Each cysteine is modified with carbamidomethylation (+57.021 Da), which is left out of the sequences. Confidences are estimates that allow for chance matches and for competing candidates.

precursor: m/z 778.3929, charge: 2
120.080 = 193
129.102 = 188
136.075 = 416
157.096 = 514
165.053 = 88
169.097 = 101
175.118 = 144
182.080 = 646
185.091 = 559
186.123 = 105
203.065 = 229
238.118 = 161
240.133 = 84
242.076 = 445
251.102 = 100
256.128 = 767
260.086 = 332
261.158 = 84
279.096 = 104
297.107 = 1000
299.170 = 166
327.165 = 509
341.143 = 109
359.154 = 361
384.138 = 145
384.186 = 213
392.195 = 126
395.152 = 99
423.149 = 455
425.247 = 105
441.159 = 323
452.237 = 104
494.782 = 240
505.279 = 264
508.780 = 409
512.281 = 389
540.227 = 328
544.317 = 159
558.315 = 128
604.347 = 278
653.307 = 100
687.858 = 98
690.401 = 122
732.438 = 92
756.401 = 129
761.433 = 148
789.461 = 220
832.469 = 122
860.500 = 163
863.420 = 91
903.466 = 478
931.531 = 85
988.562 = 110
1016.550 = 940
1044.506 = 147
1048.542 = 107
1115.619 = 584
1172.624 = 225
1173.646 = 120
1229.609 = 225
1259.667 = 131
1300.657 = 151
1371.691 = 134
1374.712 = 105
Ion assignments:
182.080 → y(1) +Y
297.107 → y(2) +D
384.138 → y(3) +S
441.159 → y(4) +G
540.227 → y(5) +V
653.307 → y(6) +L
1044.506 → y(9) +PFF
1229.609 → y(11) +GK
1300.657 → y(12) +A
1371.691 → y(13) +A
185.091 → b(2) +SP
256.128 → b(3) +A
327.165 → b(4) +A
384.186 → b(5) +G
512.281 → b(6) +K
756.401 → b(8) +PF
903.466 → b(9) +F
452.237 → b(9)²⁺
1016.550 → b(10) +L
508.780 → b(10)²⁺
1115.619 → b(11) +V
558.315 → b(11)²⁺
1259.667 → b(13) +GS
687.858 → b(14)²⁺ +D
279.096 → y(2)-H2O
423.149 → y(4)-H2O
238.118 → b(3)-H2O
157.096 → a(2)
299.170 → a(4)
988.562 → a(10)
169.097 → internal PA
186.123 → internal GK
203.065 → internal SD
240.133 → internal PAA
242.076 → internal GSD-H2O
260.086 → internal GSD
261.158 → internal FL
359.154 → internal VGSD
392.195 → internal PFF
425.247 → internal PAAGK
505.279 → internal PFFL
604.347 → internal PFFLV
120.080 → F immonium
136.075 → Y immonium
Candidates, best first:
1) SPAAGKPFFLVGSDY, 0.99
PTMs: none | Molecular formula: C74H106N16O21 | Monoisotopic mass: 1554.7718 Da | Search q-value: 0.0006 | Specificity: one end was not made by the enzyme | Stretches of unproven order: S1-P2, P7-F8

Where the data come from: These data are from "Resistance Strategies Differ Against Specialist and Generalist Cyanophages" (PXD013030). Sample conditions: organism: Synechococcus; treatment: cyanophage infection. The peptides result from digestion with trypsin. Run on Q Exactive, fragmented with HCD.